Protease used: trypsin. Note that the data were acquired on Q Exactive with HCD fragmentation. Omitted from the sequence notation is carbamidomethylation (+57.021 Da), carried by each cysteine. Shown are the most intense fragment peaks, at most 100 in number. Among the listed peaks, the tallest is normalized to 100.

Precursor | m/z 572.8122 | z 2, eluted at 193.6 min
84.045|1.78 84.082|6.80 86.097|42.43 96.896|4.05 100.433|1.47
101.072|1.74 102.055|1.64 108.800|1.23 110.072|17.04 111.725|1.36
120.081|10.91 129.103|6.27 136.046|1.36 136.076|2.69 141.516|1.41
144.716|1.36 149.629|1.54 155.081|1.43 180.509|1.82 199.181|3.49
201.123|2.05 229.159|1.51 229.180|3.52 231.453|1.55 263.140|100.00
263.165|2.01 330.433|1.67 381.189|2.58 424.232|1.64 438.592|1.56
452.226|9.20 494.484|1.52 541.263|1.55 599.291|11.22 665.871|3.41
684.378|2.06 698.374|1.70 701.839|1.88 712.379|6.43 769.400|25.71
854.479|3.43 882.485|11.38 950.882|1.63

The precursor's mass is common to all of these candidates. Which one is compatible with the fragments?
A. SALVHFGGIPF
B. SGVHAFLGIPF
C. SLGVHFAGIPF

B, i.e. SGVHAFLGIPF. Matches (b and y ions) = 4 for A, 7 for B and 5 for C.

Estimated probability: 0.99
Ions assigned: 86.097 Imm-L/I, 110.072 Imm-H, 120.081 Imm-F, 263.140 y2, 381.189 b4, 424.232 a5, 452.226 b5, 599.291 b6, 712.379 b7, 769.400 b8, 882.485 b9